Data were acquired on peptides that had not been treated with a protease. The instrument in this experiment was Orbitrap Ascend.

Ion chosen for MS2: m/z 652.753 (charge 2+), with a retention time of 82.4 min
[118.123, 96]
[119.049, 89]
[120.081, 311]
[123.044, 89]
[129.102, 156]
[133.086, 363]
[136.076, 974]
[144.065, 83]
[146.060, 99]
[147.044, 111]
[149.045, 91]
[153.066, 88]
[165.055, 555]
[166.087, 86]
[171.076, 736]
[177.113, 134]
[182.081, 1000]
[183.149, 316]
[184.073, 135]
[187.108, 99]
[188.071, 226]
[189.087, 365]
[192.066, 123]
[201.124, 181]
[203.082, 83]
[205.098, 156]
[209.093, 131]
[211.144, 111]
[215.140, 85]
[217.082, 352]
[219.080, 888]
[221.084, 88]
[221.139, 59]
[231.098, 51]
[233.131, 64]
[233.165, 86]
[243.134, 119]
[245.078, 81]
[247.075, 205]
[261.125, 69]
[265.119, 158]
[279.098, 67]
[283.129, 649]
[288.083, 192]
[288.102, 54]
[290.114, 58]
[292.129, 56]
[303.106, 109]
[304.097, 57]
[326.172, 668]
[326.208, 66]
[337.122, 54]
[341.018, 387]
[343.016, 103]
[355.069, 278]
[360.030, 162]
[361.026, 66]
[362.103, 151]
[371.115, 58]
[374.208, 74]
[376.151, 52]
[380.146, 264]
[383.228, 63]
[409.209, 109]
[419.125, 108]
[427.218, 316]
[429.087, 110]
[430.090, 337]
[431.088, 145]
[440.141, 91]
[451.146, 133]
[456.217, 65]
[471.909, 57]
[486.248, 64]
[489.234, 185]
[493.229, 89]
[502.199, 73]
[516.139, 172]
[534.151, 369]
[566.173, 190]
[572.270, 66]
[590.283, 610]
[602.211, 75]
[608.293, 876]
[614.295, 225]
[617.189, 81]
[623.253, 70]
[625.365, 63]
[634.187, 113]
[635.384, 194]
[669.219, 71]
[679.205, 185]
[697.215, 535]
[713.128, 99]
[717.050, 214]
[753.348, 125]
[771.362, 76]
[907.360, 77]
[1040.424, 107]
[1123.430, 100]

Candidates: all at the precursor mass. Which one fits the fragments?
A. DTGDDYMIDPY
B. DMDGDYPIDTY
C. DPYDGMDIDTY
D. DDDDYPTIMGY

B (DMDGDYPIDTY). b and y ions with a match: 3 for A, 11 for B, 5 for C and 2 for D.

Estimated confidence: almost certain, 99%
Peak assignments: 182.081 -> y(1); 136.076 -> Imm-Y; 219.080 -> a(2); 608.293 -> y(5); 326.172 -> internal-PID; 283.129 -> y(2); 590.283 -> y(5)-18; 697.215 -> b(6); 534.151 -> b(5); 427.218 -> internal-PIDT; 380.146 -> y(3)-18; 247.075 -> b(2); 288.083 -> internal-DGD; 679.205 -> b(6)-18; 489.234 -> internal-DYPI; 516.139 -> b(5)-18; 265.119 -> y(2)-18; 362.103 -> b(3); 451.146 -> internal-DGDY; 753.348 -> y(6)-18; 419.125 -> b(4); 1040.424 -> y(9)-18; 1123.430 -> b(10); 493.229 -> y(4)-18; 907.360 -> b(8); 771.362 -> y(6); 374.208 -> internal-YPI; 669.219 -> a(6); 304.097 -> internal-MDG; 376.151 -> internal-DYP